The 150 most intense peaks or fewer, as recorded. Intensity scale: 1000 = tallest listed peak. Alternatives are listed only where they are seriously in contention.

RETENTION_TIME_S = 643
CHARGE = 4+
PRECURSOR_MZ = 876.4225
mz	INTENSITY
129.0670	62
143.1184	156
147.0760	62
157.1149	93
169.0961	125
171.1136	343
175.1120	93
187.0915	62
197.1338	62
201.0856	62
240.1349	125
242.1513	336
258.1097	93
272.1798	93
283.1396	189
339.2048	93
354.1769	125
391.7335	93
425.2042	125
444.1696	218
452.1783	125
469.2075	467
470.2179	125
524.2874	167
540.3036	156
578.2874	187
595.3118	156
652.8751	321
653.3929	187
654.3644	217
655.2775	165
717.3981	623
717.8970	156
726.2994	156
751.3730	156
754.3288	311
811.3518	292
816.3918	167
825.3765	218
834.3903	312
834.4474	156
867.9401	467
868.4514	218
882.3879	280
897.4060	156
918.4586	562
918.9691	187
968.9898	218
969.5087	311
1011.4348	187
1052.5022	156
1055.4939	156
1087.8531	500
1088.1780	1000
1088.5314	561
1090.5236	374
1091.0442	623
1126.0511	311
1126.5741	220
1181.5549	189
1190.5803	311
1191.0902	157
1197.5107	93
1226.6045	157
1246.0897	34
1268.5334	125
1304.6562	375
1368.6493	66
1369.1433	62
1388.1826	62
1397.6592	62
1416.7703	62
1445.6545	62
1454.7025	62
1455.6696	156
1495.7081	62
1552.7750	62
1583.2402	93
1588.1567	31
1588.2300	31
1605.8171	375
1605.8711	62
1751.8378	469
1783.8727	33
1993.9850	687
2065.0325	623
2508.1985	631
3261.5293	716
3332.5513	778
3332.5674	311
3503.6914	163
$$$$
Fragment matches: y5+ 654.36, y6++ 391.73, y9++ 540.30, y11++ 652.88, y12++ 717.40, y14+ 1605.82, y15++ 867.94, y16++ 918.46, y17++ 968.99, y18+ 1993.99, y19+ 2065.03, y20++ 1090.52, y21++ 1126.05, y22++ 1190.58, y24+ 2508.20, y26++ 1368.65, y28++ 1454.70, y31+++ 1055.49, y32+ 3261.53, y32+++ 1087.85, y33+ 3332.57, b2+ 171.11, b3+ 242.15, b4+ 339.20, b6+ 524.29, b7+ 595.31, b12+ 1052.50, y12-NH3+ 1416.77, y22-H2O++ 1181.55, y24-NH3++ 1246.09, y27-H2O++ 1388.18, y28-H2O++ 1445.65, b7-NH3+ 578.29, a2+ 143.12, p++ 1751.84, internal GA 129.07, internal AP 169.10, internal AE 201.09, internal APA 240.13, internal GAE 258.11, internal PAN 283.14, internal APAN 354.18, internal PANAD 469.21, y12++ iso1 717.90, y32+++ iso1 1088.18, y22++ iso1 1191.09, y26++ iso1 1369.14
Peptide: AVAPANADGEVGAEADAGTTEGDEPKPAEKPERPR
Chance of being right: 99%
Monoisotopic mass: 3501.6608 Da
From protein: Uncharacterized protein (Tb03.48K5.60, Q582S6)
Residues: 237-271
Neutral mass: 3501.661 Da

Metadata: Organism of origin: Trypanosoma brucei. The sample: strain: procyclic form; material: cells; genotype: N-terminal BioID2 fusion of TbUnc119 (3HA-BioID2-TbUnc119), cumate-inducible; treatment: proximity biotinylation bait: TbUnc119; extract: streptavidin affinity-purified biotinylated proteins, on-bead trypsin digest. Enzyme: trypsin. For these measurements the instrument was TripleTOF 5600.